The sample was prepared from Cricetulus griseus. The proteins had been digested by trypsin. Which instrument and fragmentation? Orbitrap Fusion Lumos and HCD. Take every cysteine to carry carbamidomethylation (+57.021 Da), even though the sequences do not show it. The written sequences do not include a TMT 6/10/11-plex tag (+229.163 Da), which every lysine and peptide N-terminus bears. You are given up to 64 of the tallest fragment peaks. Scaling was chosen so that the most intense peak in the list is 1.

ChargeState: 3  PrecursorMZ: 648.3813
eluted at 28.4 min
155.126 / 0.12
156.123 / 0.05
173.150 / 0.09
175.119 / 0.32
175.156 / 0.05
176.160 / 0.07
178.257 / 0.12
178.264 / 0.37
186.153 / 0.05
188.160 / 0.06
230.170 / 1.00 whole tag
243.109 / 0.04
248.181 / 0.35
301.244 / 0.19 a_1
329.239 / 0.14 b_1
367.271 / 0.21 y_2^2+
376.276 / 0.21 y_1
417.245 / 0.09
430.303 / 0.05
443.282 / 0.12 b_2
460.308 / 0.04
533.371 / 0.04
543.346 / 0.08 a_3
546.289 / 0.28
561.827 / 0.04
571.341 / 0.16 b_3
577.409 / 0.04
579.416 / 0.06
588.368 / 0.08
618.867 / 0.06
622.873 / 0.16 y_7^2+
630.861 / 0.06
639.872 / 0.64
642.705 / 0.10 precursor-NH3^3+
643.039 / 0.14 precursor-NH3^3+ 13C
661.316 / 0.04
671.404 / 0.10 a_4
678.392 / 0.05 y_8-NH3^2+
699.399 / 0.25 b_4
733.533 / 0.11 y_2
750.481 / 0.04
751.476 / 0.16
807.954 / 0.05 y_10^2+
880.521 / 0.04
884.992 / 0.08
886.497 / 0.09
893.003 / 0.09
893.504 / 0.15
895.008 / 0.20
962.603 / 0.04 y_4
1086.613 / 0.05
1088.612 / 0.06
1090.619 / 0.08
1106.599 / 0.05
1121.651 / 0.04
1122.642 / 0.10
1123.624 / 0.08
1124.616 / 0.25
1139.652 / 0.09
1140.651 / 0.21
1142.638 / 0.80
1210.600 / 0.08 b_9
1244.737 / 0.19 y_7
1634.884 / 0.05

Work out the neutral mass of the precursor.
1942.122 Da. Working: subtract the proton mass 1.00728 from the m/z, then multiply by 3.

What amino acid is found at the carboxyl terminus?
Lysine, symbol K.

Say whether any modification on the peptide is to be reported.
None.

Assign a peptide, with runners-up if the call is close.
VNQQPNANDKK [almost certain, 99%]